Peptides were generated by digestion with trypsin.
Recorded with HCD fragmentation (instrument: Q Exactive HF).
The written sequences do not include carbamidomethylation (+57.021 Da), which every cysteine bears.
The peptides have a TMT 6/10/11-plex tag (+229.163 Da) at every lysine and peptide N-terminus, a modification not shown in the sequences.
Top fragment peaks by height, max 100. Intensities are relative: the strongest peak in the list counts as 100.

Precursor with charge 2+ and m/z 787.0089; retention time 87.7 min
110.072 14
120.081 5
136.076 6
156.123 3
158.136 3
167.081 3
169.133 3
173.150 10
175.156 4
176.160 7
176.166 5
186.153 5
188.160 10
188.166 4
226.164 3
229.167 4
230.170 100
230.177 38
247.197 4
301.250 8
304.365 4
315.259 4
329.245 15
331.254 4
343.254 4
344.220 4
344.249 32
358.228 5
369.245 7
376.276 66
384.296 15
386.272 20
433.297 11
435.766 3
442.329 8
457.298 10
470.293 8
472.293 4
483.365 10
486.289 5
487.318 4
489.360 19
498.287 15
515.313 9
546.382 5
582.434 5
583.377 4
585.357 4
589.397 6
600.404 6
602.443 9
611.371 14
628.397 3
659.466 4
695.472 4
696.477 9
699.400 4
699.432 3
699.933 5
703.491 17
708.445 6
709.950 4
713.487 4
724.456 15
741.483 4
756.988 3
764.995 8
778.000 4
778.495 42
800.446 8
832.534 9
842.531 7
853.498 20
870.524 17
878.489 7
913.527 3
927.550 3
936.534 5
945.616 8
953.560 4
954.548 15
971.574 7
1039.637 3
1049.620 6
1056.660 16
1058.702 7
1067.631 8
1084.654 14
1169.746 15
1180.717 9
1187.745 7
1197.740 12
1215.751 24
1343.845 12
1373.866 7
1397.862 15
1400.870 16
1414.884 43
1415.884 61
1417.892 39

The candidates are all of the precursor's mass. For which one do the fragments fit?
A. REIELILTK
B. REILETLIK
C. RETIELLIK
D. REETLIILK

Option: B; peptide: REILETLIK. Per candidate, the matched b and y ions number 11 for A, 18 for B, 11 for C and 11 for D.

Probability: 99%
Ion assignments:
230.17 → tag ion
376.28 → y1+
386.27 → b1+
435.77 → b5++
486.29 → b6++
487.32 → a2+
489.36 → y2+
498.29 → b2-NH3+
515.31 → b2+
600.40 → a3+
602.44 → y3+
611.37 → b3-NH3+
628.40 → b3+
703.49 → y4+
713.49 → a4+
724.46 → b4-NH3+
741.48 → b4+
778.00 → precursor-H2O++
778.50 → precursor-NH3++
832.53 → y5+
842.53 → a5+
853.50 → b5-NH3+
870.52 → b5+
945.62 → y6+
953.56 → b6-H2O+
954.55 → b6-NH3+
971.57 → b6+
1056.66 → a7+
1058.70 → y7+
1067.63 → b7-NH3+
1084.65 → b7+
1169.75 → a8+
1180.72 → b8-NH3+
1187.75 → y8+
1197.74 → b8+